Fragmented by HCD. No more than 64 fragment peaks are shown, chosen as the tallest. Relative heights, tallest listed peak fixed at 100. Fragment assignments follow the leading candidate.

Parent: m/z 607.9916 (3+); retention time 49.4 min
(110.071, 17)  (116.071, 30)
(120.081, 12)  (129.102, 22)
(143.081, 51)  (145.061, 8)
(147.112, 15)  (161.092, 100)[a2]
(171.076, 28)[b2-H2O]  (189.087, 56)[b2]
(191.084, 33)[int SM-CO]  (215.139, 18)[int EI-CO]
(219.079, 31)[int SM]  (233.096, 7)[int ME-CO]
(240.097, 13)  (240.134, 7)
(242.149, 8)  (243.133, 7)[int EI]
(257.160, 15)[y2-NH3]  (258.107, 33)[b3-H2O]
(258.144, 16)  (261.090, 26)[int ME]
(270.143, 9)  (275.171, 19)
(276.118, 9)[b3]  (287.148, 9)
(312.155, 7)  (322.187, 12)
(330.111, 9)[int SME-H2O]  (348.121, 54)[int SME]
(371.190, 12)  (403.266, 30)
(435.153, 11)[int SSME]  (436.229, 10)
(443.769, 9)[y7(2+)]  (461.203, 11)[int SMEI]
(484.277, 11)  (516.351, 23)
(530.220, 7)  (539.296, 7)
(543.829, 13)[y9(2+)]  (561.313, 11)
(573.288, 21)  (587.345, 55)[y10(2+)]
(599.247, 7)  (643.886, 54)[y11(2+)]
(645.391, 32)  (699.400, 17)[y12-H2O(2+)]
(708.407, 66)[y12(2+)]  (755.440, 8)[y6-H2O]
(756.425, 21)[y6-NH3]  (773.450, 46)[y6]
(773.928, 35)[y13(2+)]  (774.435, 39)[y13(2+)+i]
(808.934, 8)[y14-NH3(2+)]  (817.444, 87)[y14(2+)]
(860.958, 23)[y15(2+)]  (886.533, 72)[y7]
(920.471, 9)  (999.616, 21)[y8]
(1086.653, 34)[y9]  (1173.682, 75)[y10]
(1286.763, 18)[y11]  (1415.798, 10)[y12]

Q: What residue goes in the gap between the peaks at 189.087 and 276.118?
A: The separation is 87.031, consistent with serine (S) at residue mass 87.032.

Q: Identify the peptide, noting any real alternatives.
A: TSSMEISSILQ(deam)ELKRV [0.99]

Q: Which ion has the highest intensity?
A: m/z 161.092 represents a2, namely the first 2 residues (TS), charge 1+, minus CO.

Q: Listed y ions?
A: y6, y7, y8, y9, y10, y11, y12, y13, y14 and y15.

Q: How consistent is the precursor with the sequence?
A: The error is -1.3 ppm, given a calculated m/z of 607.9924.